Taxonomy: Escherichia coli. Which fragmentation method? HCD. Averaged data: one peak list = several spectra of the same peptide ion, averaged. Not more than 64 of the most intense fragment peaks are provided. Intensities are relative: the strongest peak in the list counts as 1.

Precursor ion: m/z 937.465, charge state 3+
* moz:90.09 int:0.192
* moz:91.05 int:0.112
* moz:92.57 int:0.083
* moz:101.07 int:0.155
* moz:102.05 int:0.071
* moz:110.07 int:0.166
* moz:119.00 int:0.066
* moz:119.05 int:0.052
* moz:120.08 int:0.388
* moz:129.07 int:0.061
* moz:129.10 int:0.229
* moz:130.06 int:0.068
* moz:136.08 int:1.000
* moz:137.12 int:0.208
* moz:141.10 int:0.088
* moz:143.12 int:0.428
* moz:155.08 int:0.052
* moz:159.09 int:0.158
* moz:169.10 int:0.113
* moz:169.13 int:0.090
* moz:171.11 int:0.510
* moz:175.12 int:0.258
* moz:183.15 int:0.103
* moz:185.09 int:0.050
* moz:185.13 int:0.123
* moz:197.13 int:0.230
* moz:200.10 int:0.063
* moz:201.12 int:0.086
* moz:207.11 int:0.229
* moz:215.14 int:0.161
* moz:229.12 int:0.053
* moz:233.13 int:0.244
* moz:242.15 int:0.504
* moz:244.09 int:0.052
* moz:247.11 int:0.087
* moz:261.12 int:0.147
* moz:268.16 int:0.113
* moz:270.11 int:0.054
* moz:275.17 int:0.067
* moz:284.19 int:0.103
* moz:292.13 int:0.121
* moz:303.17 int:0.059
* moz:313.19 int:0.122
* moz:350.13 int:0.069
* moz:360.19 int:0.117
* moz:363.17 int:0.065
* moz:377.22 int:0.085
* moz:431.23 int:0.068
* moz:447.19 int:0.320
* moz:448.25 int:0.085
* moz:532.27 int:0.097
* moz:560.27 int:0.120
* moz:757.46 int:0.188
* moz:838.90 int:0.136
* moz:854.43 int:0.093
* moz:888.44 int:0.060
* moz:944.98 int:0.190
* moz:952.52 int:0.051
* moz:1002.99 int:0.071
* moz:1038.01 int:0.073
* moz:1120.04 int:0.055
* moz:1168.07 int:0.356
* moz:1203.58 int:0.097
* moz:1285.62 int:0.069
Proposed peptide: GLAYAPYADLVWCETSTPDLELARR
Assignment confidence: 90%
Mods: none | Formula: C126H192N32O39S | Calculated mass: 2809.3745 Da | Bond coverage: 10 of 24
Fragment annotation: 136.08 = imm(Y); 171.11 = b2; 242.15 = b3; 143.12 = a2; 1168.07 = y20²⁺; 447.19 = int PYAD; 175.12 = y1; 233.13 = int PY-CO; 944.98 = y16²⁺; 757.46 = y6; 159.09 = imm(W); 261.12 = int PY; 838.90 = y14²⁺; 185.13 = int LA; 560.27 = int PYADL; 169.10 = int AP; 1203.58 = y21²⁺; 141.10 = int AP-CO; 201.12 = int DL-CO; 1038.01 = y18²⁺; 102.05 = imm(E); 350.13 = int YAD; 888.44 = y15²⁺; 229.12 = int DL; 952.52 = y8-NH3